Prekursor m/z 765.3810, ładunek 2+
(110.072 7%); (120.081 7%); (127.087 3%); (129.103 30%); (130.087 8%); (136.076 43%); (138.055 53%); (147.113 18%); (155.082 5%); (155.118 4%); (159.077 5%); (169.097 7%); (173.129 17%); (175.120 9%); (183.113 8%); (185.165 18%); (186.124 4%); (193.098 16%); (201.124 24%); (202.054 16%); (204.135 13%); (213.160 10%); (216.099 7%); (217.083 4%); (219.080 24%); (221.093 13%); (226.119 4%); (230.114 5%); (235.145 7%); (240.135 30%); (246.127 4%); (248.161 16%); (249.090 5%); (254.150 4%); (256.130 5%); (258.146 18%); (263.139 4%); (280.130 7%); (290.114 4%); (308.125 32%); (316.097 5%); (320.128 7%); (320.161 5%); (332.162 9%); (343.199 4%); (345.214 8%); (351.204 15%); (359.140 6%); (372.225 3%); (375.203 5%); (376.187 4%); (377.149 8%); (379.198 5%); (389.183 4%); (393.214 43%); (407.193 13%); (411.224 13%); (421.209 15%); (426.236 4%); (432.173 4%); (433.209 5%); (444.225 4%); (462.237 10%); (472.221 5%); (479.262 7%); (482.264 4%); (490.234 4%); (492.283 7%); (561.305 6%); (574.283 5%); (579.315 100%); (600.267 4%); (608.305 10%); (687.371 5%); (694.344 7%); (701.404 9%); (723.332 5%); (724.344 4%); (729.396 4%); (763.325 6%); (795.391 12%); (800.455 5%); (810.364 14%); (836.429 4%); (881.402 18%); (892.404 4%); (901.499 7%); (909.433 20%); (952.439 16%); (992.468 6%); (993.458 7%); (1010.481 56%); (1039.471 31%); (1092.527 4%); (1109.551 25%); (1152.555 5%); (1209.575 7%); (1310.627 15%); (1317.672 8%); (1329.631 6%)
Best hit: LSGYVTNTDPAYTK
Match confidence: 0.99
PTMs: none
Intensity explained: 57%
Backbone bonds with an ion: 12 of 13
Precursor neutral mass: 1528.747 Da
Order taken from the database: L1-S2
Peak annotations: y(5) 579.315, y(9) 1010.481, y(3)-H2O 393.214, imm. Y 136.076, internal SGY 308.125, y(1)-H2O 129.103, b(3)-H2O 240.135, y(10) 1109.551, b(2) 201.124, y(8) 909.433, y(1) 147.113, b(3) 258.146, a(2) 173.129, internal GY-CO 193.098, y(2) 248.161, b(4) 421.209, y(3) 411.224, internal SGYV 407.193, internal GY 221.093, y(7) 795.391, internal PAY 332.162, y(1)-NH3 130.087, b(2)-H2O 183.113, internal PA 169.097, y(6) 694.344, y(9)-NH3 993.458, internal YV-CO 235.145, internal TN 216.099, y(12) 1329.631, y(9)-H2O 992.468, y(5)-H2O 561.305, internal PAYT 433.209, internal GYV 320.161, internal SGY-H2O 290.114, internal TNTD 432.173, y(4) 482.264, y(8)-NH3 892.404, y(10)-NH3 1092.527, internal YV 263.139, internal TD 217.083

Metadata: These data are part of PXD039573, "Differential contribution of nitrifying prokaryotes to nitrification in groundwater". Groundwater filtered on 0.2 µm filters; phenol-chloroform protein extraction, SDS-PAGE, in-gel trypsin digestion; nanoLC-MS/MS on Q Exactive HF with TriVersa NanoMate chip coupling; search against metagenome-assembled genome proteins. Recorded for this sample: material: groundwater filter biomass (0.2 µm); setting: karstic carbonate rock aquifer groundwater; extract: phenol-chloroform protein extract, in-gel tryptic digest. Digest: trypsin. For these measurements the instrument was Q Exactive HF and fragmentation was done by HCD.